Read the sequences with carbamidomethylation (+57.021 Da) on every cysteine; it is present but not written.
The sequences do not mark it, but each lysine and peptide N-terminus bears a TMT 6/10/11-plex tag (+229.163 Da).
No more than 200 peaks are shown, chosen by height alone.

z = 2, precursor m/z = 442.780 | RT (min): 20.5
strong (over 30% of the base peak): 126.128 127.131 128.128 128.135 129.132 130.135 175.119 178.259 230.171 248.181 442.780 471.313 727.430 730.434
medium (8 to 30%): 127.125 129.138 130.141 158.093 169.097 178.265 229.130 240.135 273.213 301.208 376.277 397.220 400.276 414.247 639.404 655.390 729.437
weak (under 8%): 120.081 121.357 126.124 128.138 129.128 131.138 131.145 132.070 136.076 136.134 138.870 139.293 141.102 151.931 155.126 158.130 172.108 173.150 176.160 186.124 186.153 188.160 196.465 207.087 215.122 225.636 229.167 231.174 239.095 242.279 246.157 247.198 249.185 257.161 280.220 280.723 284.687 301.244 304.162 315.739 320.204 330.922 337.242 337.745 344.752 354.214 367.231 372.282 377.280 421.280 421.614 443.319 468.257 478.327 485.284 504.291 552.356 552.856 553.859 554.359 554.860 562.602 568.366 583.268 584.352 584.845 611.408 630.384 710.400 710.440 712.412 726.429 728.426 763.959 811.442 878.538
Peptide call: AVAPAAR
Conf.: very strong
PTMs: only the fixed ones; Theoretical neutral mass: 883.5442 Da; Bond coverage: 6 of 6; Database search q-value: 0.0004; Precursor neutral mass: 883.545 Da
Fragment ions: reporter = 126.12 | reporter = 126.13 | reporter = 127.13 | reporter = 127.13 | reporter = 128.13 | reporter = 128.14 | reporter = 128.14 | reporter = 129.13 | reporter = 129.13 | reporter = 129.14 | reporter = 130.14 | reporter = 130.14 | reporter = 131.14 | reporter = 131.15 | y1-NH3 = 158.09 | y1 = 175.12 | y2-NH3 = 229.13 | whole tag = 230.17 | whole tag 13C = 231.17 | APA internal = 240.14 | y2 = 246.16 | a1 = 273.21 | b1 = 301.21 | a2 = 372.28 | y4-NH3 = 397.22 | b2 = 400.28 | y4 = 414.25 | p(2+) = 442.78 | y5-NH3 = 468.26 | b3 = 471.31 | y5 = 485.28 | b4 = 568.37 | y6 = 584.35 | a5 = 611.41 | b5 = 639.40 | b6 = 710.44

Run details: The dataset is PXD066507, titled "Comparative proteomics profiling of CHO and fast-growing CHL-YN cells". Species sampled: Cricetulus griseus. The sample: tmt channels: CHO-K1-IgG cells, CHL-YN-IgG cells, lung tissue (triplicates); fraction: 24. The proteins underwent trypsin digestion. Precursors were fragmented using HCD; instrument: Orbitrap Fusion Lumos.